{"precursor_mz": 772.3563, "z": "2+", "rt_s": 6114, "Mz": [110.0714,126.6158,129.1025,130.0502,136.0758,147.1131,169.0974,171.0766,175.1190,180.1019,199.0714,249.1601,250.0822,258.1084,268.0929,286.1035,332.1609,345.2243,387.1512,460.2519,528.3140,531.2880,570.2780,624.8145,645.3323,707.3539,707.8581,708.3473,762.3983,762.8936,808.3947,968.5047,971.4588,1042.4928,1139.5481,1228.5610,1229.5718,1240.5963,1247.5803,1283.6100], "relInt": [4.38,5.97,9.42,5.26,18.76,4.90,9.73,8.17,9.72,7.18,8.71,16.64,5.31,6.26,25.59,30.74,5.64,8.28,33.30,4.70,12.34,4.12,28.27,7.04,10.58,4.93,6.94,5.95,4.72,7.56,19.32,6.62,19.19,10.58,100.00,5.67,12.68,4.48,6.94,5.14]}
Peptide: [Acetyl]-SSSTPAYYNADAVR - 99%
Mods: acetylation on the N-terminus
Elemental formula: C66H98N18O25
Calculated mass: 1542.6951 Da
Bonds covered: 11 of 13
From protein: Ketimine reductase mu-crystallin (Dmel\CG4872, Q8SY58)
Organism: Drosophila melanogaster
Observed mass: 1542.698 Da
Order not shown by the fragments: A12-V13
Ion assignments: 175.1190: y1; 345.2243: y3; 460.2519: y4; 531.2880: y5; 645.3323: y6; 808.3947: y7; 971.4588: y8; 1042.4928: y9; 1139.5481: y10; 570.2780: y10^2; 1240.5963: y11; 130.0502: b1; 199.0714: b2-H2O; 286.1035: b3-H2O; 387.1512: b4-H2O; 169.0974: internal-PA; 258.1084: internal-ADA; 332.1609: internal-PAY; 136.0758: immonium Y

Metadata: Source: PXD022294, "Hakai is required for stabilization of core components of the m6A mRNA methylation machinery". Species sampled: Drosophila melanogaster. Sample conditions: strain: S2R+; material: cells; genotype: control knockdown (lacZ dsRNA). Protease: trypsin. The instrument in this experiment was Q Exactive Plus; ions were fragmented by HCD.